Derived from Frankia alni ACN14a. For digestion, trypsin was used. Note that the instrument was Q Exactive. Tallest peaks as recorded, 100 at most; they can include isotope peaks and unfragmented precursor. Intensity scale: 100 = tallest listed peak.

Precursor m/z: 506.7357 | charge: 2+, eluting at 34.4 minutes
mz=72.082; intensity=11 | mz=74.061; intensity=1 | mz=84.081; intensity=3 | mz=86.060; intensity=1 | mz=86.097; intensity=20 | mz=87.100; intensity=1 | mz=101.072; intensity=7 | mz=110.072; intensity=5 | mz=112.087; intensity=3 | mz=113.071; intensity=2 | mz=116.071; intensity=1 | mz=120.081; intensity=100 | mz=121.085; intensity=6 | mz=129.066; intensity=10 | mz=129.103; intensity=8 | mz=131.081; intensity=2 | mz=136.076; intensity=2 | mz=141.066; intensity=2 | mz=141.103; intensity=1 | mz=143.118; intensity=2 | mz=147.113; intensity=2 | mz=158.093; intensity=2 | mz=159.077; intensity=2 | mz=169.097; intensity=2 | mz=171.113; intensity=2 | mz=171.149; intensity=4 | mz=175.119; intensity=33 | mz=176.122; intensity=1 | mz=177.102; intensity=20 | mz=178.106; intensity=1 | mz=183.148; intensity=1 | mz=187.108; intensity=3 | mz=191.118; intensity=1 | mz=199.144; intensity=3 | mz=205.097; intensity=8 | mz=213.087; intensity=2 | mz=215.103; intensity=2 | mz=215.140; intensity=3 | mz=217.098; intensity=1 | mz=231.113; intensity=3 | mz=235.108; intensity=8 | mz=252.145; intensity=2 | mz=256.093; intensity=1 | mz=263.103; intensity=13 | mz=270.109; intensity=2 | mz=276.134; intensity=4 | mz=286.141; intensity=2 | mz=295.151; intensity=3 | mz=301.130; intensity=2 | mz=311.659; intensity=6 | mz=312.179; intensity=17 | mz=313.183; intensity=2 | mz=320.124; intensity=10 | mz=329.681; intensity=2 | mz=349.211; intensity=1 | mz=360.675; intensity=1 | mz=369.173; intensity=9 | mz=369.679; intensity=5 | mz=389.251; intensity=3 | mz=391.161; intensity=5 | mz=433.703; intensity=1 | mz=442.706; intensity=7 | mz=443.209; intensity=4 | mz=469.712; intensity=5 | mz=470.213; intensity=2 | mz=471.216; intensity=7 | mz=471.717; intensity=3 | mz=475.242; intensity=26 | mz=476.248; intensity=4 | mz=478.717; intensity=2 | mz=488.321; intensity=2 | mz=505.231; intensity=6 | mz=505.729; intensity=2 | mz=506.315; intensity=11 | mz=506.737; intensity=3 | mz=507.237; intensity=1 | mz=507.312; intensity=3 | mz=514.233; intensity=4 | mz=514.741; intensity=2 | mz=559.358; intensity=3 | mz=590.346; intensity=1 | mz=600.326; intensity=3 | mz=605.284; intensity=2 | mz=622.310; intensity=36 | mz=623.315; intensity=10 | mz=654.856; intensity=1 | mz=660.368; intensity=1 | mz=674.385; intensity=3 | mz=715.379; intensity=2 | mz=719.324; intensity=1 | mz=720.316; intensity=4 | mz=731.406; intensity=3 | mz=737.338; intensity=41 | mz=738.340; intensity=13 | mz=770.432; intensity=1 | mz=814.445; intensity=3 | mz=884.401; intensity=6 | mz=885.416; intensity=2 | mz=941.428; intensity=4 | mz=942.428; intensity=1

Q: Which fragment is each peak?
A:
m/z 175.12: y1 +R
m/z 312.18: y2 +H
m/z 475.24: y3 +Y
m/z 622.31: y4 +F
m/z 311.66: y4^2
m/z 737.34: y5 +D
m/z 369.17: y5^2
m/z 884.40: y6 +F
m/z 442.71: y6^2
m/z 941.43: y7 +G
m/z 471.22: y7^2
m/z 129.07: b2 +AG
m/z 276.13: b3 +F
m/z 391.16: b4 +D
m/z 158.09: y1-NH3
m/z 295.15: y2-NH3
m/z 605.28: y4-NH3
m/z 719.32: y5-H2O
m/z 720.32: y5-NH3
m/z 433.70: y6-H2O^2
m/z 101.07: a2
m/z 506.74: prec^2
m/z 177.10: internal GF-CO
m/z 205.10: internal GF
m/z 235.11: internal FD-CO
m/z 263.10: internal FD
m/z 301.13: internal YH
m/z 320.12: internal GFD
m/z 110.07: immonium H
m/z 112.09: immonium R-NH3
m/z 120.08: immonium F
m/z 136.08: immonium Y
m/z 121.09: immonium F M+1
m/z 176.12: y1 M+1
m/z 178.11: internal GF-CO M+1
m/z 313.18: y2 M+1
m/z 443.21: y6^2 M+1
m/z 471.72: y7^2 M+1
m/z 476.25: y3 M+1
m/z 507.24: prec^2 M+1
m/z 623.32: y4 M+1
m/z 738.34: y5 M+1
m/z 942.43: y7 M+1

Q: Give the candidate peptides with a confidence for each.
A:
1) AGFDFYHR 99%

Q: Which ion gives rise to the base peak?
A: m/z 120.081 = immonium F; the immonium ion of phenylalanine.

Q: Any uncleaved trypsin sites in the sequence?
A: There are none.